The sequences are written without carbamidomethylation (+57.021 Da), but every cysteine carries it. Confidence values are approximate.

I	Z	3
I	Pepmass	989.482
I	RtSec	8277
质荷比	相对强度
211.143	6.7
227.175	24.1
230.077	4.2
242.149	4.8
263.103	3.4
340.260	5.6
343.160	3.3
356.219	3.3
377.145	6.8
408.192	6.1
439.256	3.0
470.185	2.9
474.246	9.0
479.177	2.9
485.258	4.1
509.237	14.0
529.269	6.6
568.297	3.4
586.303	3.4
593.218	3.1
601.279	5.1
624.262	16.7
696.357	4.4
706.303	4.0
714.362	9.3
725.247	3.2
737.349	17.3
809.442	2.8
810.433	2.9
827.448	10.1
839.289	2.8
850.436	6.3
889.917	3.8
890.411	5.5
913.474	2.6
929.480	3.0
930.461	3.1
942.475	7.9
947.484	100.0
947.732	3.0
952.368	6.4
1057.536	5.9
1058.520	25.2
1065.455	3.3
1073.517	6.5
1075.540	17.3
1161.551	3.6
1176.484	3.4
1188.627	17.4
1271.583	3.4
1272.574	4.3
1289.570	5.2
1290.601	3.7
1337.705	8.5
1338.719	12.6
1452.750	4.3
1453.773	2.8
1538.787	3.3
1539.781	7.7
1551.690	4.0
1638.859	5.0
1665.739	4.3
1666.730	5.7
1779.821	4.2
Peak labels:
408.192,y3 +CTK
509.237,y4 +T
624.262,y5 +D
737.349,y6 +I
850.436,y7 +I
947.484,y8 +P
474.246,y8²⁺
1075.540,y9 +Q
1188.627,y10 +L
227.175,b2 +LL
356.219,b3 +E
485.258,b4 +E
586.303,b5 +T
714.362,b6 +Q
827.448,b7 +L
942.475,b8 +D
1073.517,b9 +M
1551.690,b13
1665.739,b14 +N
929.480,y8-H2O
930.461,y8-NH3
1057.536,y9-H2O
1058.520,y9-NH3
529.269,y9-H2O²⁺
568.297,b5-H2O
696.357,b6-H2O
809.442,b7-H2O
810.433,b7-NH3
1271.583,b11-H2O
1272.574,b11-NH3
211.143,int. PI
230.077,int. DN
242.149,int. QL
263.103,int. FD
343.160,int. DNL
377.145,int. FDN
439.256,int. PIID
479.177,int. SEFD
1666.730,b14 M+1
ID: LLEETQLDMSEFDNLLQPIIDTCTK, almost certain
Modified residues: only the fixed ones | Elemental formula: C128H208N30O46S2 | Theoretical neutral mass: 2965.4300 Da | Share of listed intensity explained: 77% | Cleavages seen: 18 of 24 | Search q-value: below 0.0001 | From protein: Calcium homeostasis endoplasmic reticulum protein isoform X3 (Cherp, A0A9J7H7E3) | Taxon: Cricetulus griseus | Measured neutral mass: 2965.424 Da

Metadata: The sample analysed here came from Cricetulus griseus. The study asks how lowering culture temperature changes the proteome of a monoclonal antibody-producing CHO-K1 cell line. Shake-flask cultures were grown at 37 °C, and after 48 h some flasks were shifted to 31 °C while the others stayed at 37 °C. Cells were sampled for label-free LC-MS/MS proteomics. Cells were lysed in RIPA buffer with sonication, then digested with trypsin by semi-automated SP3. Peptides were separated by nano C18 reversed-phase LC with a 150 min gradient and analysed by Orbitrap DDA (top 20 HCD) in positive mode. Experimental condition: strain: CHO-K1 (monoclonal antibody producing); material: cells; medium: SFM-II; treatment: 37 °C (no shift). The peptides come from proteins digested with trypsin. Recorded with HCD fragmentation (instrument: Orbitrap Eclipse).